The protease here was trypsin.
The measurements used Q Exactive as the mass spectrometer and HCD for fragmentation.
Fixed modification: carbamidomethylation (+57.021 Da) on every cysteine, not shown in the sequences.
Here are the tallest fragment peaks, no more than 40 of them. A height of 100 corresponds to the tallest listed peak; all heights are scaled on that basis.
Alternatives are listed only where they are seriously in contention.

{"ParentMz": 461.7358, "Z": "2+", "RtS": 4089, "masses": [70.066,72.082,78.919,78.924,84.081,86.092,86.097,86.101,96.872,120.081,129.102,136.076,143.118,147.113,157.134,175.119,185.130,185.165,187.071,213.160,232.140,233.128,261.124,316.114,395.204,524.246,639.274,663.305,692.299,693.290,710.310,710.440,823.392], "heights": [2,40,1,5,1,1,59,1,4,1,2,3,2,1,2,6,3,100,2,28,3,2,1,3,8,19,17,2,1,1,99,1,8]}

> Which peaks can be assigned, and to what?
* 175.119 = y1 +R
* 232.140 = y2 +G
* 395.204 = y3 +Y
* 524.246 = y4 +E
* 639.274 = y5 +D
* 710.310 = y6 +A
* 823.392 = y7 +I
* 213.160 = b2 +VI
* 692.299 = y6-H2O
* 693.290 = y6-NH3
* 185.165 = a2
* 157.134 = internal-IA-CO
* 185.130 = internal-IA
* 187.071 = internal-AD
* 316.114 = internal-ADE
* 72.082 = imm(V)
* 86.097 = imm(L/I)
* 136.076 = imm(Y)

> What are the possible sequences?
{"VIADEYGR": "near certain"}